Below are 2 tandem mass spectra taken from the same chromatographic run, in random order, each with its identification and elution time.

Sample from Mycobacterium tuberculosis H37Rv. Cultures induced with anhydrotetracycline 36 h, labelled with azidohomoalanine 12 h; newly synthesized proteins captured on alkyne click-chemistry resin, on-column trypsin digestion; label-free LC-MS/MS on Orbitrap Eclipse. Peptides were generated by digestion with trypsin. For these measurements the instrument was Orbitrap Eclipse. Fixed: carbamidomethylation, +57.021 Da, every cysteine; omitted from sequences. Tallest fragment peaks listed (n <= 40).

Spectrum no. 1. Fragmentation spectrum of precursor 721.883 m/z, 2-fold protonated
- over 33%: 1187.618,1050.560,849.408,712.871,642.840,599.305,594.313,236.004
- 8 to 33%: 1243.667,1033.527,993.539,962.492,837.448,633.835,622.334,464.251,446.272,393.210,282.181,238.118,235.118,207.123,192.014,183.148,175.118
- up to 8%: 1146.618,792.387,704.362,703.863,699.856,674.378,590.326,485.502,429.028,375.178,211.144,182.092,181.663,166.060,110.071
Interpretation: QAPLAIGSDTGGSIR (firm, 99%)
Assigned peaks: 712.871 -> precursor-H2O²⁺, 849.408 -> y9, 1033.527 -> y11, 962.492 -> y10, 1243.667 -> y13, 282.181 -> APL internal, 622.334 -> y13²⁺, 175.118 -> y1, 393.210 -> b4-NH3, 464.251 -> b5-NH3, 590.326 -> y6, 1146.618 -> y12, 792.387 -> y8, 182.092 -> b2-H2O
RT: 64.3 min

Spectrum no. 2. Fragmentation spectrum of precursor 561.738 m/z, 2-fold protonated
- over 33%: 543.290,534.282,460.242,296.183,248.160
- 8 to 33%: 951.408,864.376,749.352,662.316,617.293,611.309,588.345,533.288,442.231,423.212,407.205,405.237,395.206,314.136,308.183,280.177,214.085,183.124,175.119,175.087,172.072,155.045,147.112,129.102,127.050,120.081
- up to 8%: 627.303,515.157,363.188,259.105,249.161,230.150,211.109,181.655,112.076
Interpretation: GNSDSW(ox)PDTK (good, 90%)
Assigned peaks: 460.242 -> y4, 248.160 -> y2, 749.352 -> y6, 951.408 -> y8, 864.376 -> y7, 155.045 -> b2-NH3, 129.102 -> y1-H2O, 172.072 -> b2, 442.231 -> y4-H2O, 314.136 -> PDT internal, 147.112 -> y1, 662.316 -> y5, 230.150 -> y2-H2O, 259.105 -> b3, 363.188 -> y3
RT: 38.0 min